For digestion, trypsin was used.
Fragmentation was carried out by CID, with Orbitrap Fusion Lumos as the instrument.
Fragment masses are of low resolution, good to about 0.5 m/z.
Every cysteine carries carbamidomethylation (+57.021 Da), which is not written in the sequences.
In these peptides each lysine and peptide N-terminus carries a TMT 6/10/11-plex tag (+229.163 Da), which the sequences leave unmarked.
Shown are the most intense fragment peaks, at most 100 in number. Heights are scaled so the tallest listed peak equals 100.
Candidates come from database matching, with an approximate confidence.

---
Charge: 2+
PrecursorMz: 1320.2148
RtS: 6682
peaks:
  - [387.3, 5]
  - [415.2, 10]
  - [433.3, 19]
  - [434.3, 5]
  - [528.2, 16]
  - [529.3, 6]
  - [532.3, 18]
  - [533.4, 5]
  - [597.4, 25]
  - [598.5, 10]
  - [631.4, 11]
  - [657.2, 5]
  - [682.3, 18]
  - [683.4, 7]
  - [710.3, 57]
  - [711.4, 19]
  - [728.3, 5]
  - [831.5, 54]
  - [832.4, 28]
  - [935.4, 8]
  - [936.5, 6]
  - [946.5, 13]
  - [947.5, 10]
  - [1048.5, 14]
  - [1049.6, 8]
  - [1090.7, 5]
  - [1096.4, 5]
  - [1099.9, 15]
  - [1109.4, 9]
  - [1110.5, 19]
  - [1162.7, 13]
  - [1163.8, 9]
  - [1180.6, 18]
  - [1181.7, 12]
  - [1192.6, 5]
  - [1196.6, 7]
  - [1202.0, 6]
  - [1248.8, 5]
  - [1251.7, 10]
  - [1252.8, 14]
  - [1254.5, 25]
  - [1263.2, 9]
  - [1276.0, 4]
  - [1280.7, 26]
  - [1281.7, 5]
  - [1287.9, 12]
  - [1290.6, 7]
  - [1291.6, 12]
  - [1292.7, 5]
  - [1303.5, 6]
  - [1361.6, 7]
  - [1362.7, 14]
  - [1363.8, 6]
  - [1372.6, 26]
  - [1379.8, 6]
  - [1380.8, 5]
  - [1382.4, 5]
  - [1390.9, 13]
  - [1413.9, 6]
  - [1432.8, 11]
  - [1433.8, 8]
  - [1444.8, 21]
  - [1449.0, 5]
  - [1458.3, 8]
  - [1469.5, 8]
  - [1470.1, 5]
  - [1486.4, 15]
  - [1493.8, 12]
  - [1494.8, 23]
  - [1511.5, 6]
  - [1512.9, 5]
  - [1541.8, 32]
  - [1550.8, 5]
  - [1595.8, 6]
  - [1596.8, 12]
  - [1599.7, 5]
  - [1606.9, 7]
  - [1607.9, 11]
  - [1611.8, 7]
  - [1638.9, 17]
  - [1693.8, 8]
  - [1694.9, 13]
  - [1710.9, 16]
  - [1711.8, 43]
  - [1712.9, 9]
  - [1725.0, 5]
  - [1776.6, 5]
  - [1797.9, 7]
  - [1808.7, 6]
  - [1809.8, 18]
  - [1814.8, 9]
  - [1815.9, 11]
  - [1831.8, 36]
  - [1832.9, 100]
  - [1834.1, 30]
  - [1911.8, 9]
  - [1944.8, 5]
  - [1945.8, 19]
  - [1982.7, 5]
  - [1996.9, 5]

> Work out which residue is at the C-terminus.
K, that is, lysine.

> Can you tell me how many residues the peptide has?
20 residues.

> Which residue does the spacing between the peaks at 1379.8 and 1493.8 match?
The spacing of 114.0 matches asparagine (N), whose residue mass is 114.0.

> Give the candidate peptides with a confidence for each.
NAIS[+79.9663]LPQLNQAAYDSLVVGK (very high, 99%)

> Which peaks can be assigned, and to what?
| m/z | ion |
|---|---|
| 433.3 | y2 |
| 532.3 | y3 |
| 631.4 | y4 |
| 831.5 | y6 |
| 946.5 | y7 |
| 1109.4 | y8 |
| 1180.6 | y9 |
| 1251.7 | y10 |
| 1379.8 | y11 |
| 1493.8 | y12 |
| 1606.9 | y13 |
| 1831.8 | y15 |
| 528.2 | b3 |
| 1693.8 | b13 |
| 1808.7 | b14 |
| 1362.7 | y11-NH3 |
| 1814.8 | y15-NH3 |
| 597.4 | b4-H3PO4 |
| 710.3 | b5-H3PO4 |
| 935.4 | b7-H3PO4 |
| 1048.5 | b8-H3PO4 |
| 1162.7 | b9-H3PO4 |
| 1290.6 | b10-H3PO4 |
| 1432.8 | b12-H3PO4 |
| 1595.8 | b13-H3PO4 |
| 1710.9 | b14-H3PO4 |
| 1797.9 | b15-H3PO4 |
| 387.3 | a2 |
| 415.2 | b2 or y2-H2O |
| 434.3 | y2 M+1 |
| 529.3 | b3 M+1 |
| 533.4 | y3 M+1 |
| 598.5 | b4-H3PO4 M+1 |
| 711.4 | b5-H3PO4 M+1 |
| 832.4 | y6 M+1 |
| 936.5 | b7-H3PO4 M+1 |
| 947.5 | y7 M+1 |
| 1049.6 | b8-H3PO4 M+1 |
| 1163.8 | b9-H3PO4 M+1 |
| 1181.7 | y9 M+1 |
| 1363.8 | y11-NH3 M+1 |
| 1380.8 | y11 M+1 |
| 1433.8 | b12-H3PO4 M+1 |
| 1815.9 | y15-NH3 M+1 |

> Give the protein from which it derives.
Cdc42 effector protein 1 (CDC42EP1, Q00587), residues 118 to 137.